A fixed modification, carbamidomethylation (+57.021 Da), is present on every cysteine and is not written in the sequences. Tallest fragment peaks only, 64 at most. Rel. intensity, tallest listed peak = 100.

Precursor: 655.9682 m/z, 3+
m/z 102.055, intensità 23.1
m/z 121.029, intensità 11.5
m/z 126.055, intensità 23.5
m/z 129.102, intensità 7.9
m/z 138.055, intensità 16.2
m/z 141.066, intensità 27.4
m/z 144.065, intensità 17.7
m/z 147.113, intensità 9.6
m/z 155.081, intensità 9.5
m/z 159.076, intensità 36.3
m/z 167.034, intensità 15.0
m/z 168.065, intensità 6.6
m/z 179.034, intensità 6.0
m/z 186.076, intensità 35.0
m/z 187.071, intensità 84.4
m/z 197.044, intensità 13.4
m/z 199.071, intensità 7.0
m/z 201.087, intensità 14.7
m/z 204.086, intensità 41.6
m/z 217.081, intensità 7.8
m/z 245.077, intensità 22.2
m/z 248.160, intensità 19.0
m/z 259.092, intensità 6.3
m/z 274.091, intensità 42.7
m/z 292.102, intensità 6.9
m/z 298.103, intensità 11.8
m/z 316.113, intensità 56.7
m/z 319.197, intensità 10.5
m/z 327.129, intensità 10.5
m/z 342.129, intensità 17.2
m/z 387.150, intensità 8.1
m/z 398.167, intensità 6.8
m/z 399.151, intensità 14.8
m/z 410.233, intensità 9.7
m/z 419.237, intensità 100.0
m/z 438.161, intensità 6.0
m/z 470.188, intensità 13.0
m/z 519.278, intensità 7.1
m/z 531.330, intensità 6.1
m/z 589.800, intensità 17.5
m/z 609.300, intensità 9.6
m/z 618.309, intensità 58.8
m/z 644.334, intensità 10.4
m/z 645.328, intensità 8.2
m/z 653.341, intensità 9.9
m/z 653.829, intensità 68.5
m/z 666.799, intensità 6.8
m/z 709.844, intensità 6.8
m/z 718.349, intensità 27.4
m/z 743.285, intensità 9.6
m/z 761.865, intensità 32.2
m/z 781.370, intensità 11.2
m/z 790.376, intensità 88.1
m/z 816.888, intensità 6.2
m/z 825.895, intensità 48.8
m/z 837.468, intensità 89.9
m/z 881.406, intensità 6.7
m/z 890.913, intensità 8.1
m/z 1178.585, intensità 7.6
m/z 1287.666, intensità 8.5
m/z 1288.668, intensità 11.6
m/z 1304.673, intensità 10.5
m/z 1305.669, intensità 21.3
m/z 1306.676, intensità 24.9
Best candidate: ADEAGSEAGPEDPRGAHATK - 99%
Elemental formula: C79H124N26O33
Mass error: +0.2 ppm
Explained intensity: 68%
Bonds covered: 12 of 19
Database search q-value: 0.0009
Protein: Fibrinogen alpha chain (FGA, A0A3Q2HTG2)
Species: Equus caballus
Precursor neutral mass: 1964.883 Da
Termini: one end was not made by the enzyme
Residues whose order the peaks leave open: A1-D2, P10-D12, P13-H17
Fragment annotation: y1 = 147.113 | y2 = 248.160 | y3 = 319.197 | y8 = 837.468 | y8++ = 419.237 | y11 = 1178.585 | y11++ = 589.800 | y12++ = 618.309 | y13++ = 653.829 | y14++ = 718.349 | y15++ = 761.865 | y16++ = 790.376 | y17++ = 825.895 | b2 = 187.071 | b3 = 316.113 | b4 = 387.150 | y1-H2O = 129.102 | y8-H2O++ = 410.233 | y12-H2O++ = 609.300 | y16-H2O++ = 781.370 | y17-H2O++ = 816.888 | y18-H2O++ = 881.406 | b3-H2O = 298.103 | a2 = 159.076 | int GP = 155.081 | int SE-H2O = 199.071 | int EA = 201.087 | int SE = 217.081 | int DE = 245.077 | int PED = 342.129 | int GPED = 399.151 | int PRGAH = 519.278 | imm E = 102.055

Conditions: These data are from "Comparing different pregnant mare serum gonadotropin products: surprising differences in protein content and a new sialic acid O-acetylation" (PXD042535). This one is from Equus caballus. Sample conditions: material: pregnant mare serum gonadotropin product; product: company D. The peptides result from digestion with trypsin. The experiment used Q Exactive as its mass spectrometer.